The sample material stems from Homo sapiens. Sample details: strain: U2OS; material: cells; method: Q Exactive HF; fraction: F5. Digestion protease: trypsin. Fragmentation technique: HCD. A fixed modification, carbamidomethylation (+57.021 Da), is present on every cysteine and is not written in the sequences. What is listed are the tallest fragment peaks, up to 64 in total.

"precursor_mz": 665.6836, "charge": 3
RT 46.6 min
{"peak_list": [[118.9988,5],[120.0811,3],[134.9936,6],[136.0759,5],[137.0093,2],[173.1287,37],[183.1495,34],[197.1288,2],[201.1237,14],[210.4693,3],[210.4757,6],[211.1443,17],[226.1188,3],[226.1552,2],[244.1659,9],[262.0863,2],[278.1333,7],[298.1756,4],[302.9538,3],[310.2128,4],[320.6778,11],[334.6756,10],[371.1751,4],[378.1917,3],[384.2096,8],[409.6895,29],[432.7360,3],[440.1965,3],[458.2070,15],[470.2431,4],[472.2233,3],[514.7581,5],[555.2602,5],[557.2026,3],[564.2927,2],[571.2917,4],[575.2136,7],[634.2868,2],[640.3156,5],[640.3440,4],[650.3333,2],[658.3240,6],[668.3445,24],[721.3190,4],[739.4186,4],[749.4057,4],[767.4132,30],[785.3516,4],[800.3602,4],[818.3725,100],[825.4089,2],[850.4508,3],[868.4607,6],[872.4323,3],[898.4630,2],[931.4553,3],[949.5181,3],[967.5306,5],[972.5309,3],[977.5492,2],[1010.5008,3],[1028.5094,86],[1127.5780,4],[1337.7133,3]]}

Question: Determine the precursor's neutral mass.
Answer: 1994.029 Da; that is (m/z − 1.00728) times 3.

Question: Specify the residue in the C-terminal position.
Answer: Lysine [K].

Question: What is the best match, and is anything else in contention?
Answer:
  SLPVTCPLVPIPSCETPK 99%

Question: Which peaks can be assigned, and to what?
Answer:
* 244.1659 = y2
* 634.2868 = y5
* 721.3190 = y6
* 818.3725 = y7
* 409.6895 = y7²⁺
* 931.4553 = y8
* 1028.5094 = y9
* 514.7581 = y9²⁺
* 1127.5780 = y10
* 564.2927 = y10²⁺
* 1337.7133 = y12
* 201.1237 = b2
* 298.1756 = b3
* 658.3240 = b6
* 868.4607 = b8
* 967.5306 = b9
* 226.1552 = y2-H2O
* 800.3602 = y7-H2O
* 1010.5008 = y9-H2O
* 640.3156 = b6-H2O
* 850.4508 = b8-H2O
* 949.5181 = b9-H2O
* 173.1287 = a2
* 183.1495 = LP-CO internal
* 197.1288 = PV internal
* 211.1443 = LP internal
* 262.0863 = TC internal
* 310.2128 = LPV internal
* 371.1751 = CPL internal
* 458.2070 = PVTC internal
* 470.2431 = CPLV internal
* 472.2233 = TCPL internal
* 555.2602 = PVTCP internal
* 575.2136 = PSCET internal
* 668.3445 = PVTCPL internal

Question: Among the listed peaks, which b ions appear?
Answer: b2, b3, b6, b8 and b9.

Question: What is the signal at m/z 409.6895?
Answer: For m/z 409.6895, the assignment is y7²⁺: the last 7 residues (PSCETPK), charge 2+.

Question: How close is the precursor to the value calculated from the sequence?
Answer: By calculation the m/z is 665.6812, which means an error of +3.7 ppm.

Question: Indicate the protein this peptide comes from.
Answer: Mdm2-binding protein (MTBP, Q96DY7), residues 784 to 801.